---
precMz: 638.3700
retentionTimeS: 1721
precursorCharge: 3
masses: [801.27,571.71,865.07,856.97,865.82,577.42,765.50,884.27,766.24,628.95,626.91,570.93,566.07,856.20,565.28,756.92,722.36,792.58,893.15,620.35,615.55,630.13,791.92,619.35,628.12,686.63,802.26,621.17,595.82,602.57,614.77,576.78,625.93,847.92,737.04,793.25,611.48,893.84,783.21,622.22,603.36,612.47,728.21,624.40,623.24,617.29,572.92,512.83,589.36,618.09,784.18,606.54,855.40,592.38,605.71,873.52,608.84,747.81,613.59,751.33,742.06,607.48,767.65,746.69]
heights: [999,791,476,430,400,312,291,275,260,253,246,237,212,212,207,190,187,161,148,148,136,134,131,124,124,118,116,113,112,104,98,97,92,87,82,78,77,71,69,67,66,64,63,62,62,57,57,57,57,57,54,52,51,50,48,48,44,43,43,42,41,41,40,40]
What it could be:
  QIAVM[Oxidation]RGQILNLTQALK: very low
Neutral mass: 1912.088 Da
Fragment assignments:
y14^2: 801.27
y10^2: 571.71
b16^2 or y16-18^2: 884.27
y16^2: 893.15
b14^2 or y14-18^2: 791.92

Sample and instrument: Sample organism: Mus musculus. Conditions of this sample: run type: fraction series; material: bone marrow-derived macrophage conditioned medium; medium: serum-free medium; time: 24 hours culture; extract: SDS-PAGE gel slices, in-gel trypsin digest. The proteins underwent trypsin digestion. Source instrument: LTQ Orbitrap. Fragment m/z values are accurate only to about 0.5.